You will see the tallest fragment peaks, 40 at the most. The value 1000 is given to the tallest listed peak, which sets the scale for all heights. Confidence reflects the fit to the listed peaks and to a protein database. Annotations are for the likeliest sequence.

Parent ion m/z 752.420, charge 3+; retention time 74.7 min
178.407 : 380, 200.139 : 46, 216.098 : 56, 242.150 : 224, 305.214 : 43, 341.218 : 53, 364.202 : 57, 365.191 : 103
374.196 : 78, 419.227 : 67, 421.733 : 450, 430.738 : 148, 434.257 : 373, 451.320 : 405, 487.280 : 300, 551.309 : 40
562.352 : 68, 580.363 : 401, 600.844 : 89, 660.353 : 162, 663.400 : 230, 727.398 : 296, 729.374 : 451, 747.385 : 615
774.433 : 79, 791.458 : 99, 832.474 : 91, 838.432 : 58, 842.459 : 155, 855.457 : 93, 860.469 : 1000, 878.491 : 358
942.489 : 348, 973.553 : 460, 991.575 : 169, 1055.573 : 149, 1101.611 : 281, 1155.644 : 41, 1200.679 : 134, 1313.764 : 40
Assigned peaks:
- 451.320: y1 +K[+304.2071]
- 580.363: y2 +E
- 727.398: y3 +M[+15.9949]
- 364.202: y3++
- 855.457: y4 +Q
- 942.489: y5 +S
- 1055.573: y6 +L
- 434.257: b1 +[+304.2071]-E
- 660.353: b3 +PE
- 747.385: b4 +S
- 860.469: b5 +I
- 973.553: b6 +L
- 1101.611: b7 +Q
- 1200.679: b8 +V
- 1313.764: b9 +L
- 562.352: y2-H2O
- 663.400: y3-CH4SO
- 791.458: y4-CH4SO
- 838.432: y4-NH3
- 419.227: y4-H2O++
- 878.491: y5-CH4SO
- 991.575: y6-CH4SO
- 729.374: b4-H2O
- 842.459: b5-H2O
- 832.474: a5
- 216.098: internal SQ
- 242.150: internal LQ
- 341.218: internal LQV
- 305.214: tag ion
Possible identities:
1. [+304.2071]-EPESILQVLSQM[+15.9949]EK[+304.2071], probability 99%
Modifications: a TMTpro tag on the N-terminus, oxidation on M12 and a TMTpro tag on K14 | Chemical formula: C86[13C]14H169N19[15N]4O32S | Explained intensity: 80% | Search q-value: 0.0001 | Protein: Aspartate aminotransferase, cytoplasmic (GOT1, P17174) | Observed mass: 2254.238 Da

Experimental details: Source organism: Homo sapiens. The proteins underwent trypsin digestion. Mass spectrometer: Orbitrap Fusion Lumos. Fragmentation method: HCD.